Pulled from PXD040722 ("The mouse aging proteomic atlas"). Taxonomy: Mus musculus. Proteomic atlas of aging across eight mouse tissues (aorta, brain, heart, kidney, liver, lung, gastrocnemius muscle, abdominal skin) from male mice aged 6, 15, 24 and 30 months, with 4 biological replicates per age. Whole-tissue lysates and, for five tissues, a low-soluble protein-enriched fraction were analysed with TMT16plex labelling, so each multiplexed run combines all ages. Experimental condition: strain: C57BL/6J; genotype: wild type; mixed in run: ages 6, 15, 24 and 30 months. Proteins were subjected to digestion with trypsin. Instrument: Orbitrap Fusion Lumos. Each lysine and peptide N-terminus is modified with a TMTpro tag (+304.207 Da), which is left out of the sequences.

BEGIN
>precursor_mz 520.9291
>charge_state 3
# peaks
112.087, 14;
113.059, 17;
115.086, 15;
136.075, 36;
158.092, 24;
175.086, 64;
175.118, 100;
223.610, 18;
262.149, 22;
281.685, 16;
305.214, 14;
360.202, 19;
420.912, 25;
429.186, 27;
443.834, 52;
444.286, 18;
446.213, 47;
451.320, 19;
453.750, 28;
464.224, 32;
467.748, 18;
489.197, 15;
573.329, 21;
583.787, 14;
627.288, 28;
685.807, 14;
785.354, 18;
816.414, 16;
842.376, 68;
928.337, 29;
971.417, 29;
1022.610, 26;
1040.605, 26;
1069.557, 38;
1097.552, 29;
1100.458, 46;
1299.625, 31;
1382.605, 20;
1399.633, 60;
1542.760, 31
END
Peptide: REEGGTYW[+15.9949]SR (90%)
Intensity explained: 56%; Bonds covered: 8 of 9; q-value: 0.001; Source protein: Titin (Ttn, A2ASS6); Residues: 17427-17436; Neutral mass: 1559.765 Da; Order not shown by the fragments: G5-T6
Peak assignments: 175.118: y1+ | 262.149: y2+ | 464.224: y3+ | 627.288: y4+ | 785.354: y6+ | 842.376: y7+ | 971.417: y8+ | 1100.458: y9+ | 360.202: b3++ | 467.748: b6++ | 1097.552: b7+ | 1299.625: b8+ | 158.092: y1-NH3+ | 446.213: y3-H2O+ | 223.610: y3-H2O++ | 573.329: b2-NH3+ | 816.414: b5-NH3+ | 1069.557: a7+ | 112.087: immonium R-NH3 | 136.075: immonium Y | 305.214: intact tag